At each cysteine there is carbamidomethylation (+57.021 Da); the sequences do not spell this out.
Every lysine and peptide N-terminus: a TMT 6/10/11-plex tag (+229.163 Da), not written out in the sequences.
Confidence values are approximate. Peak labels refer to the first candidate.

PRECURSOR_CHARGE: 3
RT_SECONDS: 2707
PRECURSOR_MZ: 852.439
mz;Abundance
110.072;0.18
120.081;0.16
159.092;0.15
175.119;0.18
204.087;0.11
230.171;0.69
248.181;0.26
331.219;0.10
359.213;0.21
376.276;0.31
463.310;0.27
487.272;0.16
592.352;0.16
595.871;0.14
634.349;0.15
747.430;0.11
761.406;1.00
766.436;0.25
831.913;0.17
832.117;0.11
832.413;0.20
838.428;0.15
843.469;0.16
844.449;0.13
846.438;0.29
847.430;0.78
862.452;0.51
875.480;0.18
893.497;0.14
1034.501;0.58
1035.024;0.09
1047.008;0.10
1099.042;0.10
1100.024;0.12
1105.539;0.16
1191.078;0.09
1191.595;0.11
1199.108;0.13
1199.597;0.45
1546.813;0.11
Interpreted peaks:
- 120.08: imm(F)
- 159.09: imm(W)
- 230.17: intact tag
- 331.22: a1
- 359.21: b1
- 376.28: y1
- 463.31: y2
- 487.27: b2
- 592.35: y3
- 634.35: b3
- 747.43: b4
- 761.41: y10++
- 831.91: b12++
- 832.41: b12++ M+1
- 838.43: y12-H2O++
- 844.45: b5-H2O
- 846.44: precursor-H2O+++
- 847.43: y12++
- 862.45: b5
- 875.48: y5-H2O
- 893.50: y5
- 1034.50: b7
- 1035.02: y15++
- 1047.01: b15++
- 1099.04: y16++
- 1105.54: b8
First choice: EQFLDGDAWTNRW[+15.9949]VESK, 70% / something unlisted, 30%

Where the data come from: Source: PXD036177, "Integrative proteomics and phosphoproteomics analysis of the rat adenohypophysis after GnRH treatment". organism=Rattus norvegicus. Digestion of the proteins employed trypsin. Fragmentation by HCD; spectra measured on Q Exactive HF.